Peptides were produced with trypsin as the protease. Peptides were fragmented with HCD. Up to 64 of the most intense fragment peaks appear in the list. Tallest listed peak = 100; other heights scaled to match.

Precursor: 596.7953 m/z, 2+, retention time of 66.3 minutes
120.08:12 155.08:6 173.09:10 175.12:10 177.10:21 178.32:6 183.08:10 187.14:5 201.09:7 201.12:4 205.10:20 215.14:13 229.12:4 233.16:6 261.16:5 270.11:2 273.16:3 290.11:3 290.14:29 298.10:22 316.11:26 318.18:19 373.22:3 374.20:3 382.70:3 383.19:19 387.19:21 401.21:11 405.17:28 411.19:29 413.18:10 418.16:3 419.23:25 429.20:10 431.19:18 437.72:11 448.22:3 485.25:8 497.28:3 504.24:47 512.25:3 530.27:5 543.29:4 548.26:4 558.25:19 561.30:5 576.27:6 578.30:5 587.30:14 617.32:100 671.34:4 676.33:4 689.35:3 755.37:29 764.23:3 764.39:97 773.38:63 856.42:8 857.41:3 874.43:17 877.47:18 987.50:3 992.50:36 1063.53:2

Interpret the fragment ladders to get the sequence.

In neutral form, the 2+ precursor at m/z 596.7953 has a mass of 1191.576 Da.

Stepping through the y ions from the C-terminus, beginning from water plus a proton (19.018):
y1 175.12: +156.10 = R
y2 290.14: +115.02 = D
y3 405.17: +115.03 = D
y4 504.24: +99.07 = V
y5 617.32: +113.08 = L/I
y6 764.39: +147.07 = F
y7 877.47: +113.08 = L/I
y8 992.50: +115.03 = D
y9 1063.53: +71.03 = A
Difference between MH+ and the last y ion: 129.05 = E

b ladder from the N-terminus, baseline proton = 1.007:
b2 201.09: +200.08 = possibly A + E
b3 316.11: +115.02 = D
b4 429.20: +113.09 = L/I
b5 576.27: +147.07 = F
b6 689.35: +113.08 = L/I

Peptide match EADLFLVDDR; calc. mass 1191.577 Da. Telling L from I takes more than these masses.

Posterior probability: 99%
Ions assigned:
ion	m/z
imm(F)	120.08
a2+	173.09
y1+	175.12
b2-H2O+	183.08
b2+	201.09
int(DL-CO)	201.12
int(DL)	229.12
int(LF-CO)	233.16
int(LF)	261.16
y2+	290.14
b3-H2O+	298.10
b3+	316.11
y6++	382.70
y3+	405.17
b4-H2O+	411.19
b4+	429.20
y4+	504.24
b5-H2O+	558.25
b5+	576.27
y5+	617.32
b6-H2O+	671.34
b6+	689.35
y6+	764.39
y7+	877.47
y8+	992.50
y9+	1063.53